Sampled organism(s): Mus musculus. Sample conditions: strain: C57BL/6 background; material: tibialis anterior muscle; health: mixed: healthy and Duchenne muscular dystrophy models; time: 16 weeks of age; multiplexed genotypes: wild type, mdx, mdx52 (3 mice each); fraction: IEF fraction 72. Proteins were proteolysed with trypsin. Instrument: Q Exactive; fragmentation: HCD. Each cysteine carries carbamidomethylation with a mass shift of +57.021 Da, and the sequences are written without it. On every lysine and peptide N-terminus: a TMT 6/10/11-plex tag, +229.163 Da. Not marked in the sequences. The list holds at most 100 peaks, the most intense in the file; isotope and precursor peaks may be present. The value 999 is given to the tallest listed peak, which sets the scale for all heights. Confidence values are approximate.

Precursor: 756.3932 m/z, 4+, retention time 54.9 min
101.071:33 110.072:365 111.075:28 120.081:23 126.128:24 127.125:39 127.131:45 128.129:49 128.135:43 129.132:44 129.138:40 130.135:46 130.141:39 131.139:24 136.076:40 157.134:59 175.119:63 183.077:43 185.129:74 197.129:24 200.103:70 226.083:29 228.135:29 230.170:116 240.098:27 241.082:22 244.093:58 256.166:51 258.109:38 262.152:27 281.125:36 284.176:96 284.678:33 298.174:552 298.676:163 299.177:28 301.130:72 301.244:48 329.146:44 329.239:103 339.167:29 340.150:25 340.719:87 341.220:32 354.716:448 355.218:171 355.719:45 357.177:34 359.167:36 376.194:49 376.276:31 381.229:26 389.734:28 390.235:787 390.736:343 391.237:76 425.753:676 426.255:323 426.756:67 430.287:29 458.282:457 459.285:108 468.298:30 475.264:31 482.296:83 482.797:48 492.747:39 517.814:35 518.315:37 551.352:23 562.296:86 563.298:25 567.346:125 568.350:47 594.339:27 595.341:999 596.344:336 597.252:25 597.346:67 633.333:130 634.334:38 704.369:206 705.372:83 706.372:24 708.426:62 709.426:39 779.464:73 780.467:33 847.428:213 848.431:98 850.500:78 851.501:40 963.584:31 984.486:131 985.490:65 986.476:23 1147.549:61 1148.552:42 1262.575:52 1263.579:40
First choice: VEHIAALAQELNELDYHE[+14.0157]AASVNSR, 90%
Modified residues: methylation on E18
Elemental formula: C128[13C]4H209N36[15N]O44
Matched intensity: 94%
Taxon: Mus musculus
Fragment ions: 101.071 [immonium Q] | 110.072 [immonium H] | 111.075 [immonium H isotope] | 126.128 [tag reporter] | 127.125 [tag reporter] | 127.131 [tag reporter] | 128.129 [tag reporter] | 128.135 [tag reporter] | 129.132 [tag reporter] | 129.138 [tag reporter] | 130.135 [tag reporter] | 130.141 [tag reporter] | 131.139 [tag reporter] | 136.076 [immonium Y] | 157.134 [int(IA-CO)] | 175.119 [y1] | 185.129 [int(IA)] | 200.103 [int(AQ)] | 226.083 [int(NE-H2O)] | 228.135 [int(LN)] | 230.170 [intact tag] | 240.098 [int(QE-H2O)] | 244.093 [int(NE)] | 256.166 [int(IAA)] | 258.109 [int(QE)] | 262.152 [y2] | 281.125 [int(HE[+14.0157])] | 298.174 [b3 2+] | 298.676 [b3 2+ isotope] | 299.177 [b3 2+ 2nd isotope] | 301.130 [int(YH)] | 301.244 [a1] | 329.146 [int(AQE)] | 329.239 [b1] | 339.167 [int(ELN-H2O)] | 354.716 [b4 2+] | 355.218 [b4 2+ isotope] | 355.719 [b4 2+ 2nd isotope] | 357.177 [int(ELN)] | 359.167 [y3-NH3] | 376.194 [y3] | 381.229 [b5-H2O 2+] | 390.235 [b5 2+] | 390.736 [b5 2+ isotope] | 391.237 [b5 2+ 2nd isotope] | 425.753 [b6 2+] | 426.255 [b6 2+ isotope] | 426.756 [b6 2+ 2nd isotope] | 430.287 [a2] | 458.282 [b2] | 459.285 [b2 isotope] | 475.264 [y4] | 482.296 [b7 2+] | 482.797 [b7 2+ isotope] | 492.747 [y9 2+] | 517.814 [b8 2+] | 518.315 [b8 2+ isotope] | 562.296 [y5] | 563.298 [y5 isotope] | 567.346 [a3] | 568.350 [a3 isotope] | 595.341 [b3] | 596.344 [b3 isotope] | 597.346 [b3 2nd isotope] | 633.333 [y6] | 634.334 [y6 isotope] | 704.369 [y7] | 705.372 [y7 isotope] | 706.372 [y7 2nd isotope] | 708.426 [b4] | 709.426 [b4 isotope] | 779.464 [b5] | 780.467 [b5 isotope] | 847.428 [y8] | 848.431 [y8 isotope] | 850.500 [b6] | 851.501 [b6 isotope] | 963.584 [b7] | 984.486 [y9] | 985.490 [y9 isotope] | 1147.549 [y10] | 1148.552 [y10 isotope] | 1262.575 [y11] | 1263.579 [y11 isotope]